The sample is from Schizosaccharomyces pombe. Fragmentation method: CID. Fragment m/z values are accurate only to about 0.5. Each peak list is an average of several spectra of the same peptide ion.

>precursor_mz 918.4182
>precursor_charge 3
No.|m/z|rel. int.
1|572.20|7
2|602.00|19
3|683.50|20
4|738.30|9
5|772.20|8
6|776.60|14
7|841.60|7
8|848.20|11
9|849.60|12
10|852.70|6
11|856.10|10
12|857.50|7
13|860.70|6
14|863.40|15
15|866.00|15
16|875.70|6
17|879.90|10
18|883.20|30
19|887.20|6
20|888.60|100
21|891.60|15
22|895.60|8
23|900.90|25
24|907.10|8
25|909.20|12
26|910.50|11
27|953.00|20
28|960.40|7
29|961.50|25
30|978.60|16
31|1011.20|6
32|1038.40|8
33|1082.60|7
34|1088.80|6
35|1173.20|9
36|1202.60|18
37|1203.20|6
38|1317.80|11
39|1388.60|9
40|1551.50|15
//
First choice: YELNTLDEPGQQYPFTDVAYSM(ox)R
Estimated probability: 90%
Elemental formula: C122H177N29O42S; Explained intensity: 55%; Protein: Dolichyl-phosphate-mannose--protein mannosyltransferase 1 (ogm1, O13898); Location: 101-123; Organism: Schizosaccharomyces pombe
Peak assignments:
ion	m/z
y15^2	888.60
b8-NH3	961.50
y11^2	683.50
y16^2	953.00
y10^2	602.00
y10	1202.60
b8	978.60
b13	1551.50
b13^2	776.60
b7	849.60
b12	1388.60
b20^2	1173.20
y7	857.50
y4	572.20
b19-H2O^2	1082.60
b8-H2O	960.40